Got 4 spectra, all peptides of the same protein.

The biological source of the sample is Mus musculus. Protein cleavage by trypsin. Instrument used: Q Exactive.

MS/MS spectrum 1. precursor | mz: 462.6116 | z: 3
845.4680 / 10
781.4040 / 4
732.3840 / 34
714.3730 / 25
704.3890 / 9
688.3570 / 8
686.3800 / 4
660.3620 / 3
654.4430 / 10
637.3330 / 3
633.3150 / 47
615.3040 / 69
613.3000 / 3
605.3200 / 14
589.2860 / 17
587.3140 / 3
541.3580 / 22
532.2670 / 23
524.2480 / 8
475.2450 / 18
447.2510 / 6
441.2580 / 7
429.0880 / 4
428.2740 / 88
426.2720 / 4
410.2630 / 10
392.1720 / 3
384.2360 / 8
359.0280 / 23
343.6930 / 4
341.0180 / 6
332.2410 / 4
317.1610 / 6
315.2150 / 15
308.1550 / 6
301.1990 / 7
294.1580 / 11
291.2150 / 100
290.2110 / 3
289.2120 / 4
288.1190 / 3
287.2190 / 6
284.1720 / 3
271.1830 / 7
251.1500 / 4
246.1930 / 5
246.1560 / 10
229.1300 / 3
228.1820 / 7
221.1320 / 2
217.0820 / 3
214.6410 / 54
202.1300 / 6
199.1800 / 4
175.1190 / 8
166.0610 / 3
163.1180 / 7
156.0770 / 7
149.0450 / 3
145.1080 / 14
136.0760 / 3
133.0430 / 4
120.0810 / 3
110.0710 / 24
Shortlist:
- (+144.10)-GLC(+57.02)GTVLIHK(+144.10) (confidence 0.99)
Peaks accounted for: 291.2150 y_1 | 428.2740 y_2 | 615.3040 b_5-H2O | 214.6410 y_2++ | 633.3150 b_5 | 732.3840 b_6 | 714.3730 b_6-H2O | 110.0710 imm(H) | 532.2670 b_4 | 541.3580 y_3 | 475.2450 b_3 | 315.2150 b_2 | 145.1080 intact tag | 605.3200 a_5 | 410.2630 y_2-H2O | 845.4680 b_7 | 654.4430 y_4 | 704.3890 a_6 | 271.1830 y_3++ | 287.2190 a_2 | 202.1300 b_1 | 447.2510 a_3 | 251.1500 int. IH | 133.0430 imm(C(cam))

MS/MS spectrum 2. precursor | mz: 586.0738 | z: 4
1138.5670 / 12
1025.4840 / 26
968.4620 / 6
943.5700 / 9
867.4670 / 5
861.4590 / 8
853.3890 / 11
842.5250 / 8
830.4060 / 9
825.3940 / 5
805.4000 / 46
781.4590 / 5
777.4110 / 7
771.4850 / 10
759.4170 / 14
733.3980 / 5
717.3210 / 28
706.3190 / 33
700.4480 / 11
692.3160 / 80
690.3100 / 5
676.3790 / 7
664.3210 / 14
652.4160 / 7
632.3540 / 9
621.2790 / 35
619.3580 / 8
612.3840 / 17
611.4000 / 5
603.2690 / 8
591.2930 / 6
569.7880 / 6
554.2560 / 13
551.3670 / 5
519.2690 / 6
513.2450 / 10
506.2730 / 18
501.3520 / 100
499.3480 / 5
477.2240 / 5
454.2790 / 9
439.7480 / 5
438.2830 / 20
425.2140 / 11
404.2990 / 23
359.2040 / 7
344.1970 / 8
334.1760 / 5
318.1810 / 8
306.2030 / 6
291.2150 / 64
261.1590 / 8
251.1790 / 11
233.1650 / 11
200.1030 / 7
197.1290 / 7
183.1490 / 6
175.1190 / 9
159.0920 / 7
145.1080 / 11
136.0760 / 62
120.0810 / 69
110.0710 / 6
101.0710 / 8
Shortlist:
- (+144.10)-MGGSSGALYGLFLTAAAQPLK(+144.10) (confidence 0.99)
Peaks accounted for: 501.3520 y_3 | 692.3160 b_7 | 120.0810 imm(F) | 291.2150 y_1 | 136.0760 imm(Y) | 805.4000 b_8 | 621.2790 b_6 | 1025.4840 b_10 | 404.2990 y_2 | 612.3840 y_4-NH3 | 664.3210 a_7 | 1138.5670 b_11 | 251.1790 y_3++ | 700.4480 y_5 | 145.1080 intact tag | 233.1650 int. LF-CO | 771.4850 y_6 | 943.5700 y_8 | 603.2690 b_6-H2O | 842.5250 y_7 | 261.1590 int. LF | 101.0710 imm(Q) | 318.1810 int. GLF | 200.1030 int. AQ | 968.4620 b_9 | 334.1760 int. LYG | 611.4000 y_4-H2O | 477.2240 b_4

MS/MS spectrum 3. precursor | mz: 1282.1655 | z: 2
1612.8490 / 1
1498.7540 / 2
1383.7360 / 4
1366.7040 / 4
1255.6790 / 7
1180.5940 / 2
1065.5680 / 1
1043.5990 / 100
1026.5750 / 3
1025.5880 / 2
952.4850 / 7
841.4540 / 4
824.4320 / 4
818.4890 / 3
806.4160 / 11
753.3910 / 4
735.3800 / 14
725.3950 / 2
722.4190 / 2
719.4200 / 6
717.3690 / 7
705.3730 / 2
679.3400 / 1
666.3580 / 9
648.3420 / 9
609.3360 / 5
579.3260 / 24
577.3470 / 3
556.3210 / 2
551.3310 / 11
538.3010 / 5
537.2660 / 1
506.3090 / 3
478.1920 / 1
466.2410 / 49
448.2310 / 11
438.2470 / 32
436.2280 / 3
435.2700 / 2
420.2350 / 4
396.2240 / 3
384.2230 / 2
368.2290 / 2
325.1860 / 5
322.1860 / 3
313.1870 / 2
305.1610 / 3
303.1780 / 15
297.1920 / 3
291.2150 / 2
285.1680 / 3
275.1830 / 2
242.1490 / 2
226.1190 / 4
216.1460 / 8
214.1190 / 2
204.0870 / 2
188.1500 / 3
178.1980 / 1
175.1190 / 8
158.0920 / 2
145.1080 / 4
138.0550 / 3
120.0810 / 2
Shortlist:
- (+144.10)-ASYISSAQLDQPDPGAVAAAAIFR (confidence 0.99)
Peaks accounted for: 1043.5990 y_11 | 466.2410 b_3 | 438.2470 a_3 | 579.3260 b_4 | 303.1780 b_2 | 735.3800 b_6-H2O | 448.2310 b_3-H2O | 551.3310 a_4 | 666.3580 b_5 | 648.3420 b_5-H2O | 216.1460 b_1 | 175.1190 y_1 | 1255.6790 y_13 | 952.4850 b_8 | 719.4200 y_7 | 325.1860 int. PGAV | 753.3910 b_6 | 145.1080 intact tag | 1383.7360 y_14 | 226.1190 int. QP | 824.4320 b_7 | 1366.7040 y_14-NH3 | 1026.5750 y_11-NH3 | 396.2240 int. PGAVA | 818.4890 y_8 | 188.1500 a_1 | 506.3090 y_4 | 322.1860 y_2 | 577.3470 y_5 | 305.1610 y_2-NH3 | 285.1680 b_2-H2O | 1180.5940 b_10 | 435.2700 y_3 | 275.1830 a_2 | 725.3950 a_6 | 1498.7540 y_15 | 313.1870 int. AQL | 242.1490 int. QL | 158.0920 y_1-NH3 | 120.0810 imm(F) | 214.1190 int. AAA | 537.2660 int. PDPGAV | 1065.5680 b_9

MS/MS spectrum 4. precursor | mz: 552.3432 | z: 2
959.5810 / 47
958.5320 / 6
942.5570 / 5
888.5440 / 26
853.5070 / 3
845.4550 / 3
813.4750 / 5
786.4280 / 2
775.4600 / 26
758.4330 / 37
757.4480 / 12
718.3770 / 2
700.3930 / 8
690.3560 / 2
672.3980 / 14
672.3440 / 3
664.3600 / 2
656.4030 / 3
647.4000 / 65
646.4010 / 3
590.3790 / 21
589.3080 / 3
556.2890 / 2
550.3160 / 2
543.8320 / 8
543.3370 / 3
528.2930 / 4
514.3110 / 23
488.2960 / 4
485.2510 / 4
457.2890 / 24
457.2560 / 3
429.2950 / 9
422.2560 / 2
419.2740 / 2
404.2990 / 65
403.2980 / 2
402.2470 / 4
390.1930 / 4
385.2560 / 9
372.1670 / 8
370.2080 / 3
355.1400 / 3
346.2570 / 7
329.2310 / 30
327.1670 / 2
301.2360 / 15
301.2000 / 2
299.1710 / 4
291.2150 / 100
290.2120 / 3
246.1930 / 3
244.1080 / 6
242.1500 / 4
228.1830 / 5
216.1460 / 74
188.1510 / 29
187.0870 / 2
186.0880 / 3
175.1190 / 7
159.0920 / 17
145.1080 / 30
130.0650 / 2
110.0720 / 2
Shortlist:
- (+144.10)-AIQGWLK(+144.10) (confidence 0.99)
Peaks accounted for: 291.2150 y_1 | 216.1460 b_1 | 647.4000 y_4 | 404.2990 y_2 | 758.4330 y_5-NH3 | 329.2310 b_2 | 145.1080 intact tag | 188.1510 a_1 | 888.5440 y_6 | 775.4600 y_5 | 457.2890 b_3 | 514.3110 b_4 | 590.3790 y_3 | 159.0920 imm(W) | 301.2360 a_2 | 672.3980 a_5 | 429.2950 a_3 | 700.3930 b_5 | 372.1670 int. QGW | 543.8320 precursor-NH3++ | 244.1080 int. GW | 813.4750 b_6 | 485.2510 int. IQGW | 242.1500 int. IQ | 299.1710 int. IQG | 186.0880 int. QG | 543.3370 precursor-H2O++

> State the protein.
Triokinase/FMN cyclase (Tkfc, Q8VC30).

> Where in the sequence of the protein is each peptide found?
GLCGTVLIHK (153-162), AIQGWLK (414-420), MGGSSGALYGLFLTAAAQPLK (443-463), ASYISSAQLDQPDPGAVAAAAIFR (544-567).

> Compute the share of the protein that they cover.
11% of the protein: 62 of 578 residues.